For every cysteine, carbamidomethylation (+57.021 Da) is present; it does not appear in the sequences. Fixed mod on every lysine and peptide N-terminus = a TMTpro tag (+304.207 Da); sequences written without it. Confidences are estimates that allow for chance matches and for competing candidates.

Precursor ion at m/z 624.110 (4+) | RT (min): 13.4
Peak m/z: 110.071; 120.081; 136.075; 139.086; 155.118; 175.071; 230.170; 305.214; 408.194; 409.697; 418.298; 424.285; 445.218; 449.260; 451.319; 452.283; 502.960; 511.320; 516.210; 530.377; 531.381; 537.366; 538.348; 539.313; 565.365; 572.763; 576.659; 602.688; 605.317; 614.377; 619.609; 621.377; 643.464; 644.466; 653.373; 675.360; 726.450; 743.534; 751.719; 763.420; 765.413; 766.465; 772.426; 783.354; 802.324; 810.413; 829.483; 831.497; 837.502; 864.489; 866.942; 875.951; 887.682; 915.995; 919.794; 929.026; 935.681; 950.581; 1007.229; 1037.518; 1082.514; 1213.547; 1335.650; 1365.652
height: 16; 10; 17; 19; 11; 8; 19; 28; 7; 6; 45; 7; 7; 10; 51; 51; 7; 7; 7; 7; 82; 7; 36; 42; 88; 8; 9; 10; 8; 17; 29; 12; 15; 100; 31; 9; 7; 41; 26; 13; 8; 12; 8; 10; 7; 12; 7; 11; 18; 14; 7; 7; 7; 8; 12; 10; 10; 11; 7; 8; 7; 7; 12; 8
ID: LLLVMTDQTSHLALDSK
Confidence: 99%
Chemical formula: C98[13C]14H191N23[15N]4O33S; Calculated monoisotopic mass: 2492.4169 Da; Intensity explained: 47%; Cleavages seen: 10 of 16; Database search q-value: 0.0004; Protein match: Integrin beta-8 (ITGB8, P26012); Precursor neutral mass: 2492.411 Da
Fragment assignments: {"451.319": "y(1)+", "538.348": "y(2)+", "653.373": "y(3)+", "766.465": "y(4)+", "837.502": "y(5)+", "950.581": "y(6)+", "875.951": "y(13)++", "418.298": "b(1)+", "531.381": "b(2)+", "644.466": "b(3)+", "743.534": "b(4)+", "772.426": "b(11)++", "864.489": "b(13)++", "866.942": "y(13)-H2O++", "763.420": "b(11)-H2O++", "619.609": "p-H2O++++", "110.071": "imm. H", "305.214": "intact tag"}

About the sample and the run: Sample from Homo sapiens. Conditions of this sample: run type: fraction series; material: spinal cord tissue; extract: high-pH reversed-phase peptide fraction; fraction: 28. The enzyme used for digestion was trypsin. Run on Orbitrap Astral, fragmented with HCD.